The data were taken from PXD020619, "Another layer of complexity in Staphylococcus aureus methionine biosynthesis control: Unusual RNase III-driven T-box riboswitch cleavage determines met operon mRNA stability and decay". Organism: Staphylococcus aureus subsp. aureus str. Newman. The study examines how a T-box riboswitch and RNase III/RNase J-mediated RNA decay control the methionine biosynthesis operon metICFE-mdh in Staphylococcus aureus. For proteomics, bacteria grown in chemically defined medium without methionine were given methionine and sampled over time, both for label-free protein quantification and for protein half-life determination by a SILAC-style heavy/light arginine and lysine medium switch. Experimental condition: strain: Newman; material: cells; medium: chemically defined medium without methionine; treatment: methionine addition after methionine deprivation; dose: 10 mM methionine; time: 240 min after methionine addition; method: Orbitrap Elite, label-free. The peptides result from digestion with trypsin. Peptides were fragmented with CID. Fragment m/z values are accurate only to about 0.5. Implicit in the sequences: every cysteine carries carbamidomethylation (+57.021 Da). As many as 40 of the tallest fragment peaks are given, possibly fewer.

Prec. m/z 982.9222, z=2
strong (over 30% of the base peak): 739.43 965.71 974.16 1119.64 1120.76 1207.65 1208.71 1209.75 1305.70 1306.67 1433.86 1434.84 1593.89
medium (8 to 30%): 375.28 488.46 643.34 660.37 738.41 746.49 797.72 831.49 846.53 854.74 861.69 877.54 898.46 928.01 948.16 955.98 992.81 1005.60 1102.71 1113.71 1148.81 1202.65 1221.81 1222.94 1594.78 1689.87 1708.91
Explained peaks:
375.28,y3 +VEK
488.46,y4 +I
746.49,y6 +EE
877.54,y7 +M
1005.60,y8 +Q
1119.64,y9 +N
1305.70,y10 +W
1433.86,y12 +GA
1593.89,y13 +C
797.72,y13²⁺
854.74,y14²⁺ +N
660.37,b6
846.53,b7 +W
1102.71,y9-NH3
643.34,b6-NH3
1689.87,b14 or y14-H2O
974.16,precursor-H2O²⁺
1120.76,y9+i
1306.67,y10+i
1434.84,y12+i
1594.78,y13+i
Sequence: CPNCGAWNQMEEIVEK (very high, 99%)
PTMs: only the fixed ones
Formula: C81H125N23O28S3
Mass error: +3.7 ppm
Intensity explained: 54%
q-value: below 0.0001
Taxon: Staphylococcus aureus
Residues the ladder does not order: C1-P2, G5-A6, V14-K16